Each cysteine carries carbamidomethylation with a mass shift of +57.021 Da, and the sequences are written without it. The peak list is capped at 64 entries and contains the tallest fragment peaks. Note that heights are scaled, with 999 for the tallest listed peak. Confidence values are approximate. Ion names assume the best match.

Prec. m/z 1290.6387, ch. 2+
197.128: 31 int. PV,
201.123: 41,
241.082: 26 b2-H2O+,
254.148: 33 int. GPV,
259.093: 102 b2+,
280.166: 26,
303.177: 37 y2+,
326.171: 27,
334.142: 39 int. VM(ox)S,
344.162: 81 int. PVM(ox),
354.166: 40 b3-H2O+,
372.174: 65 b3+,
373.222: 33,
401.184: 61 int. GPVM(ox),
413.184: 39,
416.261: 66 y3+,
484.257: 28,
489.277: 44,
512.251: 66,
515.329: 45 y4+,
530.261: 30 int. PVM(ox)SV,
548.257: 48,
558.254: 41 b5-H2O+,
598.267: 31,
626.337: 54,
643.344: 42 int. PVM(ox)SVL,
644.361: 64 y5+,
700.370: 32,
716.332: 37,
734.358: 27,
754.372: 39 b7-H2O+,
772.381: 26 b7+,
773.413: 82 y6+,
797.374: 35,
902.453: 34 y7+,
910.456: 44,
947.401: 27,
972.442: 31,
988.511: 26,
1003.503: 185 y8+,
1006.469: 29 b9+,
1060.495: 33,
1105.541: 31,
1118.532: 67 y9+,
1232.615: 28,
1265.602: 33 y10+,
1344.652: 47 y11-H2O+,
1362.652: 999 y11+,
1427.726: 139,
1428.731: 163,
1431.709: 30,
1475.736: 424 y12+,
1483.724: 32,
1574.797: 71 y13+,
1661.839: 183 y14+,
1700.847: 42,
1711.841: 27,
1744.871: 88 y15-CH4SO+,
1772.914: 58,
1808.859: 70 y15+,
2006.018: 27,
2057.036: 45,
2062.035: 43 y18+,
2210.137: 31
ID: EEIFGPVM(ox)SVLPFDTEEEVLQR, 0.90
Molecular formula: C115H178N26O39S
Monoisotopic mass: 2579.2465 Da
Precursor error: +6.3 ppm
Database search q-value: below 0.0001
Order taken from the database: G5-V7, Q21-R22

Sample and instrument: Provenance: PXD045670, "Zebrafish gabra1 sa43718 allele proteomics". The sample originates from Danio rerio. Sample conditions: material: whole brain homogenate. The digest was prepared with trypsin. Mass spectrometer: Q Exactive.